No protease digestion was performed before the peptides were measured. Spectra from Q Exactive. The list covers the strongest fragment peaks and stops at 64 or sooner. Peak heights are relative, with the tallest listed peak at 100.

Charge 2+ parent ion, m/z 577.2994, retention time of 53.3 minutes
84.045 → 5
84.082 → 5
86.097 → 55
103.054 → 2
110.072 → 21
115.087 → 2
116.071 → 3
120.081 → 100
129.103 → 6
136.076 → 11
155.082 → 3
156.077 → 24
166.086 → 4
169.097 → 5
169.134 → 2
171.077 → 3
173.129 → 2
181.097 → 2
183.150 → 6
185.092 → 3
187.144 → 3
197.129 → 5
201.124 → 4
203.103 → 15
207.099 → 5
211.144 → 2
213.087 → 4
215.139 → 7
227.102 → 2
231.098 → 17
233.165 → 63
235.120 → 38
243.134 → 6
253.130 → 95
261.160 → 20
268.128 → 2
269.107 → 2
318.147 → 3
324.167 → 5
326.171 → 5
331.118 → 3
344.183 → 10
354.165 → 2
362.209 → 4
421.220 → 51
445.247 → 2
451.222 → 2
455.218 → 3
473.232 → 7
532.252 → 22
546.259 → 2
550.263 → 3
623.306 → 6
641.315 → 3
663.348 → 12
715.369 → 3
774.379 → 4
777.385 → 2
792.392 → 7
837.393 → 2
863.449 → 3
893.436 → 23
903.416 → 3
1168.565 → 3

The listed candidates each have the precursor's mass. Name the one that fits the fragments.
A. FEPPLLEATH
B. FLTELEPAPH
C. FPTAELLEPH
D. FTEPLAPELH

B. b and y ions matched to peaks: 1 for A, 10 for B, 3 for C and 1 for D.

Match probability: 0.99
Ion assignments: 84.045 imm E-H2O | 86.097 imm L/I | 110.072 imm H | 120.081 imm F | 156.077 y(1) | 169.097 int. PA | 187.144 int. LT-CO | 197.129 int. LT-H2O | 203.103 int. TE-CO | 213.087 int. TE-H2O | 215.139 int. LT | 227.102 int. EP | 231.098 int. TE | 233.165 a(2) | 235.120 y(2)-H2O | 243.134 int. EL | 253.130 y(2) | 261.160 b(2) | 324.167 y(3) | 326.171 int. LTE-H2O | 344.183 int. LTE | 362.209 b(3) | 421.220 y(4) | 532.252 y(5)-H2O | 550.263 y(5) | 663.348 y(6) | 715.369 b(6)-H2O | 774.379 y(7)-H2O | 792.392 y(7) | 893.436 y(8)